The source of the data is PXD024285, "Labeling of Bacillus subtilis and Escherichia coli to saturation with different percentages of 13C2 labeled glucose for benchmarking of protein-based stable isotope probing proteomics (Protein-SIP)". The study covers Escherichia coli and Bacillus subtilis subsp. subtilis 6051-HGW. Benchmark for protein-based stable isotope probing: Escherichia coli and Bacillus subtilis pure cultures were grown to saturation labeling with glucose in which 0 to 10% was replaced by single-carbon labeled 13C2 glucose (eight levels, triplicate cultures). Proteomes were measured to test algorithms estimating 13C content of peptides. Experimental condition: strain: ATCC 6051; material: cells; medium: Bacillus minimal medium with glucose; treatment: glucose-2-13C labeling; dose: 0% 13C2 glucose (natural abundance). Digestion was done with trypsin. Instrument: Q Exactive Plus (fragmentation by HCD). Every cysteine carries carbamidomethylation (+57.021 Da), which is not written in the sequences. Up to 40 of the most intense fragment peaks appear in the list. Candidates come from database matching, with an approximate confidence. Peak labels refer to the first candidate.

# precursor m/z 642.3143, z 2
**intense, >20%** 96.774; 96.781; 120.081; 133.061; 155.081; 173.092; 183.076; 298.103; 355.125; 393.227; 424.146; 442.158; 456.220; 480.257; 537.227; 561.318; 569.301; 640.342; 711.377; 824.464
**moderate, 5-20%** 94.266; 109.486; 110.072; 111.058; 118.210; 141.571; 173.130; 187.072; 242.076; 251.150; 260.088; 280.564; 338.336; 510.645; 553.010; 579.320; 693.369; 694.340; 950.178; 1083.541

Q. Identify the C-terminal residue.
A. It is asparagine (N).

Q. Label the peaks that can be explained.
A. y1 133.061, y4 456.220, y5 569.301, y6 640.342, y7 711.377, y8 824.464, y11 1083.541, y7-H2O 693.369, b2-H2O 183.076, b3-H2O 298.103, b4-H2O 355.125, b5-H2O 442.158, a2 173.092, internal AD 187.072, internal DGS-H2O 242.076, internal LH 251.150, internal DGS 260.088, internal AALH 393.227, imm H 110.072

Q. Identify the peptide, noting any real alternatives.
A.
- EADGSIAALHSVN (0.99)